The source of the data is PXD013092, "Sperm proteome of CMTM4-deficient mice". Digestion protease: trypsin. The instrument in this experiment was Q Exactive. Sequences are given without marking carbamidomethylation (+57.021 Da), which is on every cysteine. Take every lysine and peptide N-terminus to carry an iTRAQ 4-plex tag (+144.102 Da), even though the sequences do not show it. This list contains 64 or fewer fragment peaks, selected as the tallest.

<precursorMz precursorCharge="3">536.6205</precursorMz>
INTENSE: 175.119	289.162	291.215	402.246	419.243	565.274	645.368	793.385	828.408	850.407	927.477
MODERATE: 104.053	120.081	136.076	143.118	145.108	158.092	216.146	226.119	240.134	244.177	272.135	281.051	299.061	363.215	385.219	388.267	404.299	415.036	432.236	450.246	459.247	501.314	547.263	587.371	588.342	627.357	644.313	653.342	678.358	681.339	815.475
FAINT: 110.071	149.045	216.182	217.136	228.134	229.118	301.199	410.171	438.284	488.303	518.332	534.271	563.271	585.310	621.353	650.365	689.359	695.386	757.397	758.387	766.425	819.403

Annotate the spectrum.
ion	m/z
y(1) +R	175.119
y(3) +GG	289.162
y(4) +L	402.246
y(5) +V	501.314
y(6) +S	588.342
y(7) +G	645.368
y(9) +GI	815.475
b(1) +A	216.146
b(2) +F	363.215
b(3) +S	450.246
b(4) +D	565.274
b(5) +L	678.358
b(6) +D	793.385
b(7) +G	850.407
y(1)-NH3	158.092
y(3)-NH3	272.135
y(4)-NH3	385.219
y(7)-H2O	627.357
b(3)-H2O	432.236
b(4)-H2O	547.263
a(5)	650.365
GIG internal	228.134
DL internal	229.118
imm. F	120.081
intact tag	145.108

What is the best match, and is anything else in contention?
AFSDLDGIGSVLGGR (high)

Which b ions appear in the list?
b1, b2, b3, b4, b5, b6 and b7.

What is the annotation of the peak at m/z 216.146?
m/z 216.146 represents b(1), namely the first residue (A), charge 1+.

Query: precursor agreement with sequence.
The mass error is -2.5 ppm, as the calculated m/z is 536.6218.

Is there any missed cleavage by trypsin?
None were missed.